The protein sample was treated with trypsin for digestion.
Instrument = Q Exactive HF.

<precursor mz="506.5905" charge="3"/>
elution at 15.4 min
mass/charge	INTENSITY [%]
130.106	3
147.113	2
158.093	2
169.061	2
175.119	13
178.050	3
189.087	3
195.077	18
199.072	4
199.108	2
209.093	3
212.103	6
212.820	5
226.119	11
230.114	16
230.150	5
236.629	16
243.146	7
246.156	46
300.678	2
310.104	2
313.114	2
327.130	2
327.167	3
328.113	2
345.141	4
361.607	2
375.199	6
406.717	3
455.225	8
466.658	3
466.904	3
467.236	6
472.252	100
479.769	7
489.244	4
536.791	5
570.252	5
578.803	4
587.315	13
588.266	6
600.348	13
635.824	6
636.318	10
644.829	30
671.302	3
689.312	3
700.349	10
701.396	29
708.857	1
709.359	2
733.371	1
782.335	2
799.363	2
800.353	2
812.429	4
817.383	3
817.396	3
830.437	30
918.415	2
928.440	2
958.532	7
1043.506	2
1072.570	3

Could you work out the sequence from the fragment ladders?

Neutral mass 1516.750 Da (precursor m/z 506.5905, 3+).

Take water plus a proton (19.018) as the start and read the y series from the C-terminus:
y1 175.119: +156.101 = R
y2 246.156: +71.037 = A
y3 375.199: +129.043 = E
y4 472.252: +97.053 = P
y5 600.348: +128.096 = K
y6 701.396: +101.048 = T
y7 830.437: +129.041 = E
y8 958.532: +128.095 = K
y9 1072.570: +114.038 = N
What remains between the final y ion and the whole peptide (MH+)? 445.19 = an unread stretch

Starting from a proton (1.007), the b series reads from the N-terminus:
b2 230.114: +229.107 = tentatively Q + T, order unknown
b3 345.141: +115.027 = D
b? 918.415: +573.274 = an unread stretch

Given the precursor mass, the b ion at 345.141 and the y ion at 1072.570 break bonds that are 101.05 apart: T

Result: [229.107]DTNKETKPEAR, incomplete where a mass is shown.

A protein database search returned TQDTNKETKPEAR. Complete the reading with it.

229.107 = TQ (calculated 229.106)
The peptide's calculated mass is 1516.748 Da.

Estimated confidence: 99%
Assigned peaks:
158.093: y1-17
175.119: y1
212.103: b2-18
230.114: b2
230.150: internal TK
236.629: y4^2
243.146: internal NK
246.156: y2
300.678: y5^2
327.130: b3-18
328.113: b3-17
345.141: b3
375.199: y3
406.717: y7-18^2
455.225: y4-17
472.252: y4
479.769: y8^2
536.791: y9^2
578.803: y10-17^2
587.315: y10^2
600.348: y5
635.824: y11-18^2
636.318: y11-17^2
644.829: y11^2
671.302: b6-17
700.349: y12-17^2
701.396: y6
708.857: y12^2
709.359: y12^2+i
799.363: b7-18
812.429: y7-18
830.437: y7
918.415: b8
958.532: y8
1072.570: y9